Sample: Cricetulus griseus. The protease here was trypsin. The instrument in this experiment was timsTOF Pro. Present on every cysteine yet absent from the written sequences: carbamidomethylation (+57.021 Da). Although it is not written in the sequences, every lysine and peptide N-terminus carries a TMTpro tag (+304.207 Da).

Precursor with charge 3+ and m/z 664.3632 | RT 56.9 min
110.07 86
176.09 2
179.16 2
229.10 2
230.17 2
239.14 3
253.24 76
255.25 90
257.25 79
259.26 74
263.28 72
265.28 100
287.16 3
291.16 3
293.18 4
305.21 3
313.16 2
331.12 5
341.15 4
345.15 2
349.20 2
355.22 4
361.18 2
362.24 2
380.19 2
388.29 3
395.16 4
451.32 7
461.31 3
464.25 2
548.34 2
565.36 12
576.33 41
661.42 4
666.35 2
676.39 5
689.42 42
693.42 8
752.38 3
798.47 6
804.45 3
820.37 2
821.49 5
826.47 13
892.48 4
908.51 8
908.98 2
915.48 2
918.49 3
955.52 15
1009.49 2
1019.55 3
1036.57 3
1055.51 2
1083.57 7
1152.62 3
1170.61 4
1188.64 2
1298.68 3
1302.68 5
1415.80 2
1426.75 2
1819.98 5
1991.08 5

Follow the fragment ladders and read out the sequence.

The 3+ precursor ion, m/z 664.3632, has neutral mass 1990.068 Da.

y ladder, read from the C-terminal end, beginning with water plus a proton (19.018):
y1 451.32: +432.30 = K(+304.21)
y2 565.36: +114.04 = N
y3 693.42: +128.06 = Q
y4 821.49: +128.07 = Q
y5 908.51: +87.02 = S
y6 1036.57: +128.06 = Q
y8 1302.68: +266.11 = a gap consistent with E + H
Last y -> MH+ (whole peptide): 688.40 = an unread stretch

b series, read from the N-terminus, starting from a proton (1.007):
b1 362.24: +361.23 = G with the terminal +304.21
b2 461.31: +99.07 = V
b3 576.33: +115.02 = D
b4 689.42: +113.09 = L/I
b5 826.47: +137.05 = H
b6 955.52: +129.05 = E
b7 1083.57: +128.05 = Q
b8 1170.61: +87.04 = S
b9 1298.68: +128.07 = Q
Whole peptide (MH+, less water) minus the last b ion: 674.38 = an unread stretch

The matching peptide is GVDLHEQSQQNK; 1990.073 Da is its calculated mass. Caveat: nothing in these steps tells L from I.

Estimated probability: 99%
Peak labels: 110.07: immonium H, 305.21: whole tag, 362.24: b1, 380.19: int LHE, 451.32: y1, 461.31: b2, 548.34: a3, 565.36: y2, 576.33: b3, 661.42: a4, 676.39: y3-NH3, 689.42: b4, 693.42: y3, 798.47: a5, 804.45: y4-NH3, 821.49: y4, 826.47: b5, 908.51: y5, 955.52: b6, 1019.55: y6-NH3, 1036.57: y6, 1083.57: b7, 1170.61: b8, 1298.68: b9, 1302.68: y8, 1991.08: precursor